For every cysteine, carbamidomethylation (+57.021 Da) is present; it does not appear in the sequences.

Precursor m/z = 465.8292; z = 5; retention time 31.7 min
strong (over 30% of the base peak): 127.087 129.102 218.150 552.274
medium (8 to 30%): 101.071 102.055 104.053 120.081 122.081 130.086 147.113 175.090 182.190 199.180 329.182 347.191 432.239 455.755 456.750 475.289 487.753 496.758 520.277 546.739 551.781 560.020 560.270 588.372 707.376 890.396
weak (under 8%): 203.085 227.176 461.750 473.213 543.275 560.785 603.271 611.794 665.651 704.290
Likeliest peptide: AMKDEEKMELQEM[+15.9949]QLKEAK
ID confidence: 50%
Runners-up: AMKDEEKMEIQEM[+15.9949]QLKEAK 50%
Mass alone cannot separate the I and L versions.
Precursor neutral mass: 2324.110 Da
Fragment annotation (first sequence): imm(Q) (101.07), imm(E) (102.06), imm(M) (104.05), y1-H2O (129.10), y1-NH3 (130.09), y1 (147.11), a2 (175.09), b2 (203.09), y2 (218.15), y3-H2O (329.18), y3 (347.19), y7^2 (432.24), b8-H2O^2 (473.21), y4 (475.29), y8-H2O^2 (487.75), y8^2 (496.76), b9^2 (546.74), y9-H2O^2 (551.78), y9-NH3^2 (552.27), y9^2 (560.79), y5 (588.37), y16^3 (665.65), b6 (704.29)

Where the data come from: The sample was taken from Homo sapiens. Sample details: run type: fraction series; material: ureter tissue; clinical group: healthy; extract: whole tissue protein extract, OFFGel isoelectric focusing prefractionation, tryptic digest; method: Q Exactive, 120 min reversed-phase gradient, DDA; fraction: OFFGel fraction 2. Proteins were proteolysed with trypsin. These are HCD spectra.